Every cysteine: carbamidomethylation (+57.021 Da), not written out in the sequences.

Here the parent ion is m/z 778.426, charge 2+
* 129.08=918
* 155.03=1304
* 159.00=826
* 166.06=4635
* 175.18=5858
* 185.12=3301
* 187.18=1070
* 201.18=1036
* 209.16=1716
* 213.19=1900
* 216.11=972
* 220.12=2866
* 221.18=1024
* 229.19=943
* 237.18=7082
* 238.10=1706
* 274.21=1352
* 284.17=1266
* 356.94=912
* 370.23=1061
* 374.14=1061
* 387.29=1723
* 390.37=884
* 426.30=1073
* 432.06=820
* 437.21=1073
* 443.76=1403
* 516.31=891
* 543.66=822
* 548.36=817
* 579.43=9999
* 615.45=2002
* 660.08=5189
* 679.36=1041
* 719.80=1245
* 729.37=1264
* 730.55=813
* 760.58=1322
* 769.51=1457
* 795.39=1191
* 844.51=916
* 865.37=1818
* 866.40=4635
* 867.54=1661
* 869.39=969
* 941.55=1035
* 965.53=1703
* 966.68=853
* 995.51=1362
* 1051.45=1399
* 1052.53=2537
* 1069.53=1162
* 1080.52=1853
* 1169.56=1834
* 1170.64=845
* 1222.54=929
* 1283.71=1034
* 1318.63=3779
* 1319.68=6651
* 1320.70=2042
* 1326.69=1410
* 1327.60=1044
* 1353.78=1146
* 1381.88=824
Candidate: VIADAAERDVELVR
Assignment confidence: almost certain
Not ruled out: none found
Monoisotopic mass: 1554.8366 Da
Share of listed intensity explained: 33%
Bond coverage: 9 of 13
Neutral mass: 1554.837 Da
Fragment assignments:
mz,ion
175.18,y1
185.12,a2
213.19,b2
274.21,y2
284.17,b3
370.23,y3-NH3
387.29,y3
443.76,y7++
516.31,y4
579.43,y10++
615.45,y5
769.51,parent-H2O++
941.55,b9
1169.56,b11
1170.64,b11 iso1
1326.69,y12-NH3
1327.60,y12-NH3 iso1
1353.78,a13
1381.88,b13

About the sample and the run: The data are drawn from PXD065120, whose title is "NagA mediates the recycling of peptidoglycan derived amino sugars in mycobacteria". This one is from Mycolicibacterium smegmatis. Experimental condition: material: whole cells; medium: Middlebrook 7H9; time: mid-exponential phase (OD600 0.8); genotype: wild type. enzyme=trypsin. Spectra were acquired on Orbitrap Fusion. MS2 resolution: low (0.5 m/z tolerance).